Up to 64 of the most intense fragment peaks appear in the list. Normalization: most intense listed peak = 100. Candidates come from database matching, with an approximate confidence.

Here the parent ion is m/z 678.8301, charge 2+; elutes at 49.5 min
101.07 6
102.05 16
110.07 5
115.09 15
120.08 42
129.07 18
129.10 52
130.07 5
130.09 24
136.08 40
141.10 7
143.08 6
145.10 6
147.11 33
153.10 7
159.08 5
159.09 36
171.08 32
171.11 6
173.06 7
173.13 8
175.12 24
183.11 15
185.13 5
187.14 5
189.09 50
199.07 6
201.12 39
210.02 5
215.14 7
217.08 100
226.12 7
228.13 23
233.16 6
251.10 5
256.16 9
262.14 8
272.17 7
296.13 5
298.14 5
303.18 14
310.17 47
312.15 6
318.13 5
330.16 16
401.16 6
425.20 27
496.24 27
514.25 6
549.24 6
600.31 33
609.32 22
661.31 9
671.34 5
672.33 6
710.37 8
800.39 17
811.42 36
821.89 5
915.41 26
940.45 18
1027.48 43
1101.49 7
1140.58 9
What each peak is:
102.05: Imm-E
129.10: y(1)-H2O
130.09: y(1)-NH3
136.08: Imm-Y
147.11: y(1)
173.13: internal-LS-CO
183.11: internal-LS-H2O
185.13: internal-LA
187.14: internal-TL-CO
189.09: a(2)
199.07: b(2)-H2O
201.12: internal-LS
215.14: internal-TL
217.08: b(2)
310.17: y(2)
312.15: b(3)-H2O
318.13: internal-SET
330.16: b(3)
425.20: y(3)
496.24: y(4)
514.25: y(9)^2
609.32: y(5)
710.37: y(6)
811.42: y(7)
940.45: y(8)
1027.48: y(9)
1140.58: y(10)
Rank 1: TDLSETTLADYK, high
Modifications: none
Molecular formula: C58H93N13O24
Mass error: +0.0 ppm
Intensity explained: 60%
Bond coverage: 10 of 11
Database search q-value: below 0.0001

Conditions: Proteins were digested with trypsin. Which instrument? Q Exactive.